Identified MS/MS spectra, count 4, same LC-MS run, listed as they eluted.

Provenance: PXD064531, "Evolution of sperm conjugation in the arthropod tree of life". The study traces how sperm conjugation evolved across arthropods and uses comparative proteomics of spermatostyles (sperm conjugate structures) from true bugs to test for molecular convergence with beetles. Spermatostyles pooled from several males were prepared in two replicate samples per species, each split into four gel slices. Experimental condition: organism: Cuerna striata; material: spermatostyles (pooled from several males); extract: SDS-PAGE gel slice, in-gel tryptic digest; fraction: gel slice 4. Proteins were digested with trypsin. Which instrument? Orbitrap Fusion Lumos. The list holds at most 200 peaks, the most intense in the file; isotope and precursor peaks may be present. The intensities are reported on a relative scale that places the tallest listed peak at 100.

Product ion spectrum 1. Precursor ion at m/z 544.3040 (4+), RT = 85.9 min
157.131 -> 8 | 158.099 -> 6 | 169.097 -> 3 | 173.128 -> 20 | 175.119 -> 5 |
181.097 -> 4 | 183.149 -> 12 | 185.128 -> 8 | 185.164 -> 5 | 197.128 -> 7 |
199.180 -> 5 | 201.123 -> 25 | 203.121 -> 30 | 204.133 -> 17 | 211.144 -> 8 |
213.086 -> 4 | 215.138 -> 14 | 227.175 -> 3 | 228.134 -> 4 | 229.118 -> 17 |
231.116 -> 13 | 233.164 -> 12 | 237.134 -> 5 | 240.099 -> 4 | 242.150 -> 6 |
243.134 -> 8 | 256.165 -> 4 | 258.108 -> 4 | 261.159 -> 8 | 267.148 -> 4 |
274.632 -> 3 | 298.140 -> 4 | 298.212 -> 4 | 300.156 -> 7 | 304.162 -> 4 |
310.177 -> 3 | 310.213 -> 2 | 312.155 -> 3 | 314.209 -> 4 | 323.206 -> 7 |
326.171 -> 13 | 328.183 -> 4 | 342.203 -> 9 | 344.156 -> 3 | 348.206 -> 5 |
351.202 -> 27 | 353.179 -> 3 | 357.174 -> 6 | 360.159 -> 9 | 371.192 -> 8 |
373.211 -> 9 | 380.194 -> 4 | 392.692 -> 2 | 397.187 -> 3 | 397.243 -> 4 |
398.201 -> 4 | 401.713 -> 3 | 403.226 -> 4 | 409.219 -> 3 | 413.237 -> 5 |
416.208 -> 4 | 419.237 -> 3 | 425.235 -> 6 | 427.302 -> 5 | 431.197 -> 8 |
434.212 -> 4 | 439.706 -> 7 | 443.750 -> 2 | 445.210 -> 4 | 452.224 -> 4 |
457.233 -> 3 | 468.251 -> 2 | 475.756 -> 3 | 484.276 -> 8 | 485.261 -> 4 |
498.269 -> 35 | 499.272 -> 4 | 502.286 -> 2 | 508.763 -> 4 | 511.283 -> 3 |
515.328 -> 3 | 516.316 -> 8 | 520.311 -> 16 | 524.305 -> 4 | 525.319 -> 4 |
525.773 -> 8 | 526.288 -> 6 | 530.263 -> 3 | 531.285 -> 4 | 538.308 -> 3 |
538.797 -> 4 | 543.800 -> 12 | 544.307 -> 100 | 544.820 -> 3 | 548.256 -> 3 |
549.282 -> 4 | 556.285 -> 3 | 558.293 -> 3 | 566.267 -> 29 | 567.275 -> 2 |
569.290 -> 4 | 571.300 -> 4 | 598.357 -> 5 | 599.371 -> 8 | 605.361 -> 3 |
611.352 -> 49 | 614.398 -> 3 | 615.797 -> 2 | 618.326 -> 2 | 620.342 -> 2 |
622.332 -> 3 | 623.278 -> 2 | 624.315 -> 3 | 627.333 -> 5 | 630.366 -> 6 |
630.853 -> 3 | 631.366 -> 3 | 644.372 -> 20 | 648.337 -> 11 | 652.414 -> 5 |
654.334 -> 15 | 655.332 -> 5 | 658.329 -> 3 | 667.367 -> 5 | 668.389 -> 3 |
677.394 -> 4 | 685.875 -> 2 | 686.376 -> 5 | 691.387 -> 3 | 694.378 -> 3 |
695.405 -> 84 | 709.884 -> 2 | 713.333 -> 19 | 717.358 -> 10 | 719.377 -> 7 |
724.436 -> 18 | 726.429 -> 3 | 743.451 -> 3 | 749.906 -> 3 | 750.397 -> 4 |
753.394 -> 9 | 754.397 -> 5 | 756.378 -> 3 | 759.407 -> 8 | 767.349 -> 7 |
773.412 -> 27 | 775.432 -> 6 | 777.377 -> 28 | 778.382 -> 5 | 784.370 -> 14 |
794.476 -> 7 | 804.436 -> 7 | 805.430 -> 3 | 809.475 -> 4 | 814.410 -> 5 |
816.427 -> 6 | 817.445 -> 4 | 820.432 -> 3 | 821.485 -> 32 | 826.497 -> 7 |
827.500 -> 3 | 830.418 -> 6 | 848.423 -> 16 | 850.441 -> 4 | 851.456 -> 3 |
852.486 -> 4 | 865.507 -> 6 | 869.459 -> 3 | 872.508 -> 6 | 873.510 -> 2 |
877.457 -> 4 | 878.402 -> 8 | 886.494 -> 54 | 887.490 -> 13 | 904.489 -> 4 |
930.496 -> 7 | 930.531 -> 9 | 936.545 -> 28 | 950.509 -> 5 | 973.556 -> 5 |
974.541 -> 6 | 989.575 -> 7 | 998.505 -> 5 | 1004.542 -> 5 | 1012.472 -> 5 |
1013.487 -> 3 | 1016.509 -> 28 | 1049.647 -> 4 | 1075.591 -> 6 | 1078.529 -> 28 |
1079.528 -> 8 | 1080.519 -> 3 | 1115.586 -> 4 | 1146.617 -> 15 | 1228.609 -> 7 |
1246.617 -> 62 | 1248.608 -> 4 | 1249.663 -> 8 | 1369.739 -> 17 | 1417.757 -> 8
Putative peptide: HVNTNFAIDLIAAVPPKPEK
How sure: 0.99
Fragment ions: 237.134 -> b2, 242.150 -> y4-H2O++, 256.165 -> int(IAA), 274.632 -> b5-H2O++, 298.212 -> int(LIA), 300.156 -> int(AID), 323.206 -> int(PPK), 342.203 -> int(IDL), 348.206 -> y6++, 357.174 -> b6++, 373.211 -> y3, 392.692 -> b7++, 413.237 -> int(AIDL), 434.212 -> b4-H2O, 452.224 -> b4, 484.276 -> y4-NH3, 516.316 -> y10-H2O++, 525.319 -> y10++, 548.256 -> b5-H2O, 566.267 -> b5, 567.275 -> b5 isotope, 598.357 -> y5, 630.366 -> y12-H2O++, 630.853 -> y12-NH3++, 677.394 -> y6-H2O, 695.405 -> y6, 713.333 -> b6, 756.378 -> a7, 767.349 -> b7-NH3, 784.370 -> b7, 794.476 -> y7, 865.507 -> y8, 936.545 -> y9, 1012.472 -> b9, 1049.647 -> y10

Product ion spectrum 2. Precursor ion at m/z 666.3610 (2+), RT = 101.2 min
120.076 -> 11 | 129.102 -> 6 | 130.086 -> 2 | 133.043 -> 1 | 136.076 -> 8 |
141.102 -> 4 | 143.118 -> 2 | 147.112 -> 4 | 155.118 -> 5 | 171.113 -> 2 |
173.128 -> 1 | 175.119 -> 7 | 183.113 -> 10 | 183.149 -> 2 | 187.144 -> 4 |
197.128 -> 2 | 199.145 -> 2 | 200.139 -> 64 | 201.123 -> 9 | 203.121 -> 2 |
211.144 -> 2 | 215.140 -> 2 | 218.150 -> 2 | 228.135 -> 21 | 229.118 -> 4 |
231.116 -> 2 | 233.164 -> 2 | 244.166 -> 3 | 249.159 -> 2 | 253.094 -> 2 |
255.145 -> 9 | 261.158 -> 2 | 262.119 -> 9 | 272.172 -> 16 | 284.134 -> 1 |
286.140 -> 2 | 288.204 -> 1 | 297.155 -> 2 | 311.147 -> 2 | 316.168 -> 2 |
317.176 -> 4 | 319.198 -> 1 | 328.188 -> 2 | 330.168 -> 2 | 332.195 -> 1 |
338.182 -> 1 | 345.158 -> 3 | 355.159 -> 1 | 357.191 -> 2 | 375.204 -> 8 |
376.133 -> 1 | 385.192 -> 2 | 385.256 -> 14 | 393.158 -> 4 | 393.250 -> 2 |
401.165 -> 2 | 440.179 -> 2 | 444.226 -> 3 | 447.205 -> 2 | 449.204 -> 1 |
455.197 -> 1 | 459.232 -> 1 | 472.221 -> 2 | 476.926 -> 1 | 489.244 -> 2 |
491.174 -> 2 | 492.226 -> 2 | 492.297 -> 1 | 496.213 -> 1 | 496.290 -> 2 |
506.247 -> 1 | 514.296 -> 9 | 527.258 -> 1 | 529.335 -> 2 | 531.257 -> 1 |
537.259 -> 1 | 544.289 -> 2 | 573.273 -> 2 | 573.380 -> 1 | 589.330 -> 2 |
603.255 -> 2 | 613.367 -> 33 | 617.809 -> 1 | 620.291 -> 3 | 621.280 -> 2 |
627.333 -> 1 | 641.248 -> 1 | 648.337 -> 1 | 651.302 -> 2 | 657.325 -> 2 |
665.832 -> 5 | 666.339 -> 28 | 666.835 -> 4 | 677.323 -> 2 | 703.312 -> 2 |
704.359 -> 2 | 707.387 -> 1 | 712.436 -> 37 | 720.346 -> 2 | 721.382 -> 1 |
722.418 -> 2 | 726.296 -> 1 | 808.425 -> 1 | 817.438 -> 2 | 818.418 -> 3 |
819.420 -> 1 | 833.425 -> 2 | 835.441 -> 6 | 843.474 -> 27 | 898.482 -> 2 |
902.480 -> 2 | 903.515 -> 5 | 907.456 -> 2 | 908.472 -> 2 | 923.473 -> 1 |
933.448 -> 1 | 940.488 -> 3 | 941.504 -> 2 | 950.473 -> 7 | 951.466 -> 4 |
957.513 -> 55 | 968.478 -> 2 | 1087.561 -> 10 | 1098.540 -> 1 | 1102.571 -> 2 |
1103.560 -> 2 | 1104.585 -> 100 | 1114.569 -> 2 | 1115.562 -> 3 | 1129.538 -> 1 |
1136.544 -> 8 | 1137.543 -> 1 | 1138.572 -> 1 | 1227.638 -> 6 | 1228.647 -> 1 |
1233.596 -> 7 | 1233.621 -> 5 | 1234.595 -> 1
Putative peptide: NIFNMVVEIPR
How sure: 0.99
Fragment ions: 175.119 -> y1, 183.149 -> int(IP-CO), 199.145 -> int(VV), 200.139 -> a2, 201.123 -> int(VE-CO), 203.121 -> int(MV-CO), 211.144 -> int(IP), 228.135 -> b2, 229.118 -> int(VE), 231.116 -> int(MV), 233.164 -> int(IF-CO), 255.145 -> y2-NH3, 261.158 -> int(IF), 262.119 -> int(FN), 272.172 -> y2, 328.188 -> int(VVE), 345.158 -> int(NMV), 357.191 -> b3-H2O, 375.204 -> b3, 385.256 -> y3, 393.158 -> int(FNM), 444.226 -> int(NMVV), 472.221 -> b4-NH3, 489.244 -> b4, 492.226 -> int(FNMV), 496.290 -> y4-H2O, 514.296 -> y4, 544.289 -> y9-NH3++, 603.255 -> b5-NH3, 613.367 -> y5, 620.291 -> b5, 712.436 -> y6, 818.418 -> b7, 819.420 -> b7 isotope, 843.474 -> y7, 940.488 -> y8-NH3, 957.513 -> y8, 1087.561 -> y9-NH3, 1104.585 -> y9

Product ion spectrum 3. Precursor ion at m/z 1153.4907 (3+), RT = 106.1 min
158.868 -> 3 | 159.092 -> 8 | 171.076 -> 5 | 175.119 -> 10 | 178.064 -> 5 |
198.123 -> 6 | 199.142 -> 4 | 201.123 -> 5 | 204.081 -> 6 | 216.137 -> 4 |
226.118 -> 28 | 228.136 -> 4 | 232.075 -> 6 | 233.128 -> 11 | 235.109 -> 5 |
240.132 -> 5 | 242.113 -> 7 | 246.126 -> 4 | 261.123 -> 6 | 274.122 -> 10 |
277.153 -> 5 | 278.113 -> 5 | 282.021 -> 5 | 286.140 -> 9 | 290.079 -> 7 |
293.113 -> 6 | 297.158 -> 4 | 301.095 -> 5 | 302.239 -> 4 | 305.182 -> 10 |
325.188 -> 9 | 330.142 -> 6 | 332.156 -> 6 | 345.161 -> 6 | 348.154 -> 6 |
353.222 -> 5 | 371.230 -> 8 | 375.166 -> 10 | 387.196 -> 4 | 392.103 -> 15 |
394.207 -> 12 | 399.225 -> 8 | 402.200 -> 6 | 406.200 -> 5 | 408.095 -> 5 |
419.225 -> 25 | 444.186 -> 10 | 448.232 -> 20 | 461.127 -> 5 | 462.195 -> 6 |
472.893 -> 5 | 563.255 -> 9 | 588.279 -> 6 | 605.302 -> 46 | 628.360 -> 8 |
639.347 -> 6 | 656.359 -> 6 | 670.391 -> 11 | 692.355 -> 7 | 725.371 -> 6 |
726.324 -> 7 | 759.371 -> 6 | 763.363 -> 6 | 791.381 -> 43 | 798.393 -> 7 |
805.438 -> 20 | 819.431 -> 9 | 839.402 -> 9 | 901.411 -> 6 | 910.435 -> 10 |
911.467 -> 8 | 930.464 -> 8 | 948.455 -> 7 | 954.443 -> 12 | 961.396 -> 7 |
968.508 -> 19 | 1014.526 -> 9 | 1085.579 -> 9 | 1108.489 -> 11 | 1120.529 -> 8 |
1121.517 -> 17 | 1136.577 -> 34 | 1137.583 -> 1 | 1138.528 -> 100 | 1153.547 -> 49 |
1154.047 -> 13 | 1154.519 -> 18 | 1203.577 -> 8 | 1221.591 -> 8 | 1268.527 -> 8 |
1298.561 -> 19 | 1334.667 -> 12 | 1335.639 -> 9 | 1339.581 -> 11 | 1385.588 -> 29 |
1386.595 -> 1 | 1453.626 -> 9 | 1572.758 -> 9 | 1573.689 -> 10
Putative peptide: EKLDGLYEC[Carbamidomethyl]ILC[Carbamidomethyl]AC[Carbamidomethyl]C[Carbamidomethyl]STSC[Carbamidomethyl]PSYWWNGTK
How sure: 0.99
Fragment ions: 159.092 -> imm(W), 204.081 -> int(C[Carbamidomethyl]A-CO), 232.075 -> int(C[Carbamidomethyl]A), 240.132 -> b2-H2O, 246.126 -> int(C[Carbamidomethyl]I-CO), 274.122 -> int(C[Carbamidomethyl]I), 277.153 -> int(LY), 286.140 -> int(LDG), 290.079 -> int(EC[Carbamidomethyl]), 293.113 -> int(YE), 305.182 -> y3, 330.142 -> int(PSY-H2O), 345.161 -> int(LC[Carbamidomethyl]A), 348.154 -> int(PSY), 353.222 -> b3-H2O, 371.230 -> b3, 387.196 -> y6-H2O++, 392.103 -> int(C[Carbamidomethyl]AC[Carbamidomethyl]), 399.225 -> int(LDGL), 402.200 -> y4-NH3, 406.200 -> int(LYE), 419.225 -> y4, 588.279 -> y5-NH3, 605.302 -> y5, 656.359 -> b6, 791.381 -> y6, 819.431 -> b7, 930.464 -> b8-H2O, 948.455 -> b8, 954.443 -> y7, 1108.489 -> b9, 1120.529 -> y9-H2O, 1121.517 -> y9-NH3, 1138.528 -> y9, 1203.577 -> b10-H2O, 1221.591 -> b10, 1298.561 -> y10, 1334.667 -> b11, 1385.588 -> y11, 1386.595 -> y11 isotope, 1573.689 -> y13

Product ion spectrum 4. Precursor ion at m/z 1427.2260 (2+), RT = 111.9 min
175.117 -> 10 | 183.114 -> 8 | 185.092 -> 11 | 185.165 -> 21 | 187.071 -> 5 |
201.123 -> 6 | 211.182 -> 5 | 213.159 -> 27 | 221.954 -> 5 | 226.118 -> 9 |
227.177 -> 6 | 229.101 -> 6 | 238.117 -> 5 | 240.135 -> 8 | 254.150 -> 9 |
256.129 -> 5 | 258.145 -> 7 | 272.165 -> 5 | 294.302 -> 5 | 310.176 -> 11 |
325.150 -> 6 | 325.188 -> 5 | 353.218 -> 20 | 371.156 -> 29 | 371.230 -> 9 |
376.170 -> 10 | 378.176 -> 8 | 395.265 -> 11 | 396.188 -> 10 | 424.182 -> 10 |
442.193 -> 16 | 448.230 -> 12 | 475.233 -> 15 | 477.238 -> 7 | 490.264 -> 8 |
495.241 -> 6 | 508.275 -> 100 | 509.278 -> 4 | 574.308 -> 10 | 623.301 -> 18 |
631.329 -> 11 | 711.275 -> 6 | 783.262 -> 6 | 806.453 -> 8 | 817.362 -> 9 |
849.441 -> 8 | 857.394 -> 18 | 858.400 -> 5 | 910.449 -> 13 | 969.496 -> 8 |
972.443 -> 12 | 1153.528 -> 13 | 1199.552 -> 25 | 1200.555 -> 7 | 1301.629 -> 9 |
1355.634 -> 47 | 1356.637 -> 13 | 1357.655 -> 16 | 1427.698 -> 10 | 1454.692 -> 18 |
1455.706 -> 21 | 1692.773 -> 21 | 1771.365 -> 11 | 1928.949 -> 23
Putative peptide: VIISAPSADAPMFVVGVNLDAYDPTYK
How sure: 0.90
Fragment ions: 183.114 -> int(IS-H2O), 185.092 -> int(PS), 185.165 -> a2, 187.071 -> int(AD), 201.123 -> int(IS), 213.159 -> b2, 229.101 -> int(PM), 238.117 -> int(SAP-H2O), 256.129 -> int(SAP), 310.176 -> y2, 371.156 -> int(PSAD), 376.170 -> int(PMF), 395.265 -> b4-H2O, 442.193 -> int(PSADA), 475.233 -> int(PMFV), 490.264 -> y4-H2O, 508.275 -> y4, 509.278 -> y4 isotope, 574.308 -> int(PMFVV), 623.301 -> y5, 631.329 -> int(PMFVVG), 857.394 -> y7, 858.400 -> y7 isotope, 972.443 -> y8, 1199.552 -> y10, 1200.555 -> y10 isotope, 1355.634 -> y12, 1356.637 -> y12 isotope, 1454.692 -> y13, 1455.706 -> y13 isotope, 1928.949 -> y17